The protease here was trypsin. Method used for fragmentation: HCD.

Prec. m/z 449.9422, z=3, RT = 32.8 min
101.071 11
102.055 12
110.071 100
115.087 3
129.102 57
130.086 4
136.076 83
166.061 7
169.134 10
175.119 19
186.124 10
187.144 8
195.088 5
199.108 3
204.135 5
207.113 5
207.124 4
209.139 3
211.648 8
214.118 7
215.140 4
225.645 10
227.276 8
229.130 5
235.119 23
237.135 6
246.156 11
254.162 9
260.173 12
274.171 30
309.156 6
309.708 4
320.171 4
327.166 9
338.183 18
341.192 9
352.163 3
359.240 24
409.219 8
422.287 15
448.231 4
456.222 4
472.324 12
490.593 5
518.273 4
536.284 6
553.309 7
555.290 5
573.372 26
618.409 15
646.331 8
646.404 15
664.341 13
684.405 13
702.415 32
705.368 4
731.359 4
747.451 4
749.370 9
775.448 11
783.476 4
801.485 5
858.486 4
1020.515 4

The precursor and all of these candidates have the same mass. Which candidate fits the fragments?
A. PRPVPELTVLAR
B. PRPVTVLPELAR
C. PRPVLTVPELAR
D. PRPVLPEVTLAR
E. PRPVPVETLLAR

Answer: E
Count the b and y ions that match: 7 for A, 5 for B, 6 for C, 5 for D and 12 for E.

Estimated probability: 0.99
Interpreted peaks:
102.055  imm(E)
175.119  y1
225.645  b4²⁺
229.130  y2-NH3
237.135  b2-NH3
246.156  y2
254.162  b2
274.171  b5²⁺
359.240  y3
472.324  y4
573.372  y5
618.409  a6
646.404  b6
684.405  y6-H2O
702.415  y6
747.451  a7
775.448  b7
783.476  y7-H2O
801.485  y7
858.486  b8-H2O